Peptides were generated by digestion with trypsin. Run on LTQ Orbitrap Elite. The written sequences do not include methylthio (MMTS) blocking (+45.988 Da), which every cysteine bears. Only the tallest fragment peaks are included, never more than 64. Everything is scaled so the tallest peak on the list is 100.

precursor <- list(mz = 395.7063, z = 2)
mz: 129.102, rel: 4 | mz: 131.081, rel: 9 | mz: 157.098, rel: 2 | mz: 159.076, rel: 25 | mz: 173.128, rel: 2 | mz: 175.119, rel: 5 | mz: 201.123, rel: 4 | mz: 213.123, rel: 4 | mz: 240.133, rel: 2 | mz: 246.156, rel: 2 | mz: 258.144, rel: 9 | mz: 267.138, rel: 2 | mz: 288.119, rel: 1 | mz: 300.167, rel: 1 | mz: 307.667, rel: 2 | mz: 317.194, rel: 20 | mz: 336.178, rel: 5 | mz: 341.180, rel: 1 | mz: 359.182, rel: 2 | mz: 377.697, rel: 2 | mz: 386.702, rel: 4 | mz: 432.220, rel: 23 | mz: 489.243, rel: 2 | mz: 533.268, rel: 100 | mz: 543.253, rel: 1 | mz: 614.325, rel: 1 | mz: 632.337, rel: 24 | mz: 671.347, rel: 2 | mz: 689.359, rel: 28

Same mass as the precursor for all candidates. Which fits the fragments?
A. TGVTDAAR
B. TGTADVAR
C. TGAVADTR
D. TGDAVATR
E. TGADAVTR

Answer: A
Totals of matched b and y ions: 10 for A, 5 for B, 4 for C, 4 for D and 4 for E.

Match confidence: confident, 99%
Peaks accounted for:
129.10	int GV-CO
131.08	a2
157.10	int GV
159.08	b2
173.13	int VT-CO
175.12	y1
201.12	int VT
240.13	b3-H2O
246.16	y2
258.14	b3
267.14	y5++
288.12	int TDA
300.17	y3-NH3
307.67	y6-H2O++
317.19	y3
336.18	y7-H2O++
341.18	b4-H2O
386.70	precursor-H2O++
432.22	y4
533.27	y5
614.33	y6-H2O
632.34	y6
671.35	y7-H2O
689.36	y7